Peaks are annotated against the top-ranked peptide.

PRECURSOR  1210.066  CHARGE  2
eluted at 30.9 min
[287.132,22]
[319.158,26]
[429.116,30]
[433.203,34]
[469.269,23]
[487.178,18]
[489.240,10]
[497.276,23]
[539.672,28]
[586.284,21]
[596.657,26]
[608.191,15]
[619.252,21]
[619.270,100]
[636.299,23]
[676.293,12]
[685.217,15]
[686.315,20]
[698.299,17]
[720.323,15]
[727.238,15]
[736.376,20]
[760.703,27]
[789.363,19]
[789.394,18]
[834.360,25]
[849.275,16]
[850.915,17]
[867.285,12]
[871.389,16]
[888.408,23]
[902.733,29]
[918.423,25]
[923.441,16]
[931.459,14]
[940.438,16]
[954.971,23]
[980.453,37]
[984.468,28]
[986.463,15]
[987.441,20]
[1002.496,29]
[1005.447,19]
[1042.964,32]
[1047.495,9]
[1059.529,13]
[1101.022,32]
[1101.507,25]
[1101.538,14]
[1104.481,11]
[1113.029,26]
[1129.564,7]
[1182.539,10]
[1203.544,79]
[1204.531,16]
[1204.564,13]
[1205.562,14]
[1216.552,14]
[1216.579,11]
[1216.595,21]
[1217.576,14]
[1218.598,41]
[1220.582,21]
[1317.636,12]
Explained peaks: 619.270 (y6+); 1203.544 (y12+); 433.203 (y4+); 319.158 (y3+); 918.423 (y9+); 497.276 (b5+); 287.132 (b3+); 736.376 (b7-H2O+); 987.441 (y10-H2O+); 1005.447 (y10+); 789.363 (y8+); 940.438 (b9+); 1217.576 (b11+ isotope); 1216.579 (b11+)
ID: ASQPLQEGEYIPTSEGIGENVSN
Probability: 90%
Modified residues: none
Formula: C102H159N27O41
Monoisotopic mass: 2418.1187 Da
Explained intensity: 30%
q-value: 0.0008
Termini: one end was not made by the enzyme
Order not shown by the fragments: A1-Q3, P4-L5, Q6-E9, Y10-I11, P12-T13, G16-I17, G18-E19, V21-N23

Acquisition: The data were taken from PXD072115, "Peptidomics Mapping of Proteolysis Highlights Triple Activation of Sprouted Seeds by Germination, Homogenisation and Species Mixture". These spectra were measured on timsTOF Pro.